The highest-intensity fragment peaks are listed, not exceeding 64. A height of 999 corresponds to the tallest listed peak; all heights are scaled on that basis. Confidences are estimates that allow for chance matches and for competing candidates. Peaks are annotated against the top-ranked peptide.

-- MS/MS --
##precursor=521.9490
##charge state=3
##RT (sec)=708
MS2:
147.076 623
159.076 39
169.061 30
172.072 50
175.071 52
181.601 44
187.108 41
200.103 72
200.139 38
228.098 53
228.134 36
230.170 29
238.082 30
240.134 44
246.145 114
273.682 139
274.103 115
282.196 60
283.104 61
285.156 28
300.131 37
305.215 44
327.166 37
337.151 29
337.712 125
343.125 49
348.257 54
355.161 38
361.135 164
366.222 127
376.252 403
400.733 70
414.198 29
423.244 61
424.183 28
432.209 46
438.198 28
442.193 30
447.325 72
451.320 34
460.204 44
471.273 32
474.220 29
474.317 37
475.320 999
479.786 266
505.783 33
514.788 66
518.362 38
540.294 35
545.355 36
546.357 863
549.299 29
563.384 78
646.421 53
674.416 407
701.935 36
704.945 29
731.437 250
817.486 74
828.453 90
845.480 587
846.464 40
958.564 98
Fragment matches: b2 = 475.320 | b3 = 546.357 | y1 = 147.076 | b6 = 845.480 | b4 = 674.416 | b1 = 376.252 | b5 = 731.437 | int. SSAD = 361.135 | int. SAD = 274.103 | y2 = 246.145 | b7 = 958.564 | b6-NH3 = 828.453 | a6 = 817.486 | a2 = 447.325 | int. AQ = 200.103 | a1 = 348.257 | a4 = 646.421 | int. SS = 175.071 | int. GN = 172.072 | y4 = 432.209 | cleaved tag = 305.215 | int. SA = 159.076 | a3 = 518.362 | int. QGN = 300.131 | y2-H2O = 228.134 | y4-H2O = 414.198 | int. GNL = 285.156
Rank 1: [+304.2071]-AVAQGNLSSADVQ
Assignment confidence: 99%
Close rivals: nothing close
Formula: C59[13C]7H111N17[15N]2O24
Theoretical neutral mass: 1562.8225 Da
Mass error: +1.7 ppm
Matched intensity: 73%
Cleavage: one end was not made by the enzyme
Order not shown by the fragments: A10-D11

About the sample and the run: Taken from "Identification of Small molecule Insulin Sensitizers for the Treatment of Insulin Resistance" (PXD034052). Organism of origin: Mus musculus. Protein digestion was performed with trypsin. Acquisition details: instrument Orbitrap Eclipse, fragmentation HCD.